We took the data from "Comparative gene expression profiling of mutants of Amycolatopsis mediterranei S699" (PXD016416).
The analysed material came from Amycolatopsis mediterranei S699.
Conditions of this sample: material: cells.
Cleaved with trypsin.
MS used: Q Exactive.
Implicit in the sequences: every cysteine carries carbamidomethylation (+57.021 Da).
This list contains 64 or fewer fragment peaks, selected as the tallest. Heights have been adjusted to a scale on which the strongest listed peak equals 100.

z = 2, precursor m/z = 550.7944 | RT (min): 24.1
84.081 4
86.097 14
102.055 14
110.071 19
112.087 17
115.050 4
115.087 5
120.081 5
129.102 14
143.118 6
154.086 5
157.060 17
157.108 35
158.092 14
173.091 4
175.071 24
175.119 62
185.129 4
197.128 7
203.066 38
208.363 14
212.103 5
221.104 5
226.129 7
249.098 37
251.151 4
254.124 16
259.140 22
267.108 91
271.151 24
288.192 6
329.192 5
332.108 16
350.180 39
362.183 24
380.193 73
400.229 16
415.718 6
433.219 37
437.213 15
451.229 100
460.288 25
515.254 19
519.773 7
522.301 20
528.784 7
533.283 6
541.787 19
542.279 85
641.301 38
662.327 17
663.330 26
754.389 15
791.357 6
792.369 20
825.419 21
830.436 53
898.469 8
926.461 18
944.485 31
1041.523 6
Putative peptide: RNPGSELATR
Est. probability: 0.99
Other contenders: none
PTMs: none; Molecular formula: C44H77N17O16; Monoisotopic mass: 1099.5734 Da; Matched intensity: 41%; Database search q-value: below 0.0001; Protein match: Maltooligosyl trehalose synthase (RAM_13175, A0A9R0NV42); Protein positions: 400-409; Protein's organism: Amycolatopsis mediterranei; Neutral mass: 1099.574 Da; Order not fixed by the main ion series: P3-E6
Annotated peaks: 542.279 prec-NH3^2; 175.119 y1; 830.436 y8; 641.301 b6; 157.108 y1-H2O; 944.485 y9; 460.288 y4; 271.151 b2; 259.140 y2-NH3; 825.419 b8; 541.787 prec-H2O^2; 926.461 b9; 112.087 immonium R-NH3; 254.124 b2-NH3; 754.389 b7; 86.097 immonium L/I; 158.092 y1-NH3; 102.055 immonium E; 898.469 a9; 415.718 y8^2; 329.192 y3-H2O